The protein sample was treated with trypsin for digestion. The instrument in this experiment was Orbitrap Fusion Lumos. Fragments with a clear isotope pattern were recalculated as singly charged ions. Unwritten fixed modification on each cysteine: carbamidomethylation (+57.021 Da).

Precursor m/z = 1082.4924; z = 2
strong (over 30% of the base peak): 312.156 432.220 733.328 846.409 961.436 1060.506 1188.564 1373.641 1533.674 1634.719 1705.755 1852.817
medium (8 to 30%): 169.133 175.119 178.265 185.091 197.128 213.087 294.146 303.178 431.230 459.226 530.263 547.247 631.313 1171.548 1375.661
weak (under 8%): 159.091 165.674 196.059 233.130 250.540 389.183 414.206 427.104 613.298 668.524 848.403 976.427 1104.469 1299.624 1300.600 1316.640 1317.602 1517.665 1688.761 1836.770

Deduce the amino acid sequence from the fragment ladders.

From precursor m/z 1082.4924 and charge 2+, the neutral mass comes to 2162.970 Da.

Starting from water plus a proton (19.018), the y series reads from the C-terminus:
y1 175.119: +156.101 = R
y2 303.178: +128.059 = Q
y3 432.220: +129.042 = E
y4 547.247: +115.027 = D
y5 733.328: +186.081 = W
y6 846.409: +113.081 = L/I
y7 961.436: +115.027 = D
y8 1060.506: +99.070 = V
y9 1188.564: +128.058 = Q
y10 1316.640: +128.076 = Q
y12 1533.674: +217.034 = a gap that could be C(+57.02) + G
y13 1634.719: +101.045 = T
y14 1705.755: +71.036 = A
y15 1852.817: +147.062 = F
MH+ - last y ion: 311.16 = an unresolved gap

b series, reading in from the N-terminus, initial value a proton (1.007):
b2 213.087: +212.080 = a gap that could be D + P
b3 312.156: +99.069 = V
b4 459.226: +147.070 = F
b5 530.263: +71.037 = A
b6 631.313: +101.050 = T
b? 976.427: +345.114 = an unresolved gap
b? 1104.469: +128.042 = Q

What the steps support is (212.080 Da)VFAT(217.034 Da)QQVDLWDEQR; they leave the rest open. L = Leu or Ile.

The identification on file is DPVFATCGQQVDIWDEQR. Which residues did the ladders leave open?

Gap 212.080 -> DP (212.080)
Gap 217.034 -> C[+57.0215]G (217.052)
Its calculated mass is 2162.969 Da, and the precursor gives 2162.970.

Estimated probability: 0.99
Peak labels: 1634.719 is y13, 1373.641 is y11, 1705.755 is y14, 1533.674 is y12, 961.436 is y7, 733.328 is y5, 312.156 is b3, 846.409 is y6, 1060.506 is y8, 432.220 is y3, 1852.817 is y15, 1188.564 is y9, 547.247 is y4, 459.226 is b4, 530.263 is b5, 213.087 is b2, 303.178 is y2, 294.146 is b3-H2O, 197.128 is internal-PV, 185.091 is a2, 175.119 is y1, 1171.548 is y9-NH3, 169.133 is internal-PV-CO, 631.313 is b6, 431.230 is a4, 976.427 is b9, 613.298 is b6-H2O, 1316.640 is y10, 414.206 is y3-H2O, 1104.469 is b10, 159.091 is imm W